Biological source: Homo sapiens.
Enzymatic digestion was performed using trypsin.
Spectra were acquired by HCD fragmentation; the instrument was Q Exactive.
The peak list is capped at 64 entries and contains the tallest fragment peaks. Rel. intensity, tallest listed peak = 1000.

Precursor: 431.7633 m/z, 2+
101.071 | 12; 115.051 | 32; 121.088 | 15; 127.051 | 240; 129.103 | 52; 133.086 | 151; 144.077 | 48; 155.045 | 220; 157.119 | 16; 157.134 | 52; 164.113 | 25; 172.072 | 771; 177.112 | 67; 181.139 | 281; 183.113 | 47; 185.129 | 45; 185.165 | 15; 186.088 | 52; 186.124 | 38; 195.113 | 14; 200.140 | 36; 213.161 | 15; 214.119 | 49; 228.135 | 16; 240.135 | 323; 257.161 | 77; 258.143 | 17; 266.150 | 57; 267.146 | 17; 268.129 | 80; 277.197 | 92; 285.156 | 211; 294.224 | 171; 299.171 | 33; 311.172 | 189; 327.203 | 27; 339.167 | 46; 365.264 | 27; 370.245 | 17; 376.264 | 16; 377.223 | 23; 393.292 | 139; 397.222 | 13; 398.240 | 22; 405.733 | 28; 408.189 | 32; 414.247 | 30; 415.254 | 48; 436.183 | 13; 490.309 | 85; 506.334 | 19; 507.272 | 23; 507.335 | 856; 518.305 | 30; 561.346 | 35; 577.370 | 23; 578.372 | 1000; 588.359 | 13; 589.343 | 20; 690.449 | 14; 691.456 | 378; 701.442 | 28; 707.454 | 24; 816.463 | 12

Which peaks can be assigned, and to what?
y1	181.139
y2	294.224
y3	393.292
y4	507.335
y5	578.372
y6	691.456
b2	172.072
b3	285.156
y1-NH3	164.113
y2-NH3	277.197
y3-NH3	376.264
y4-NH3	490.309
y5-NH3	561.346
b2-NH3	155.045
b3-H2O	267.146
b3-NH3	268.129
b4-NH3	339.167
a2	144.077
a3	257.161
int. LA-CO	157.134
int. LA	185.129
int. VI-CO	185.165
int. AN	186.088
int. NV-CO	186.124
int. NL-CO	200.140
int. VI	213.161
int. NV	214.119
int. NL	228.135
int. NLA	299.171
int. NVI	327.203
int. LANV	398.240

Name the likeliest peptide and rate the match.
GNLANVIR(+6) (almost certain, 99%)

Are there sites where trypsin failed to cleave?
The peptide contains none.

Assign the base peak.
The ion at m/z 578.372 is y5, corresponding to the last 5 residues (ANVIR), charge 1+.

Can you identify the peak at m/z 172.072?
m/z 172.072 = b2; the first 2 residues (GN), charge 1+.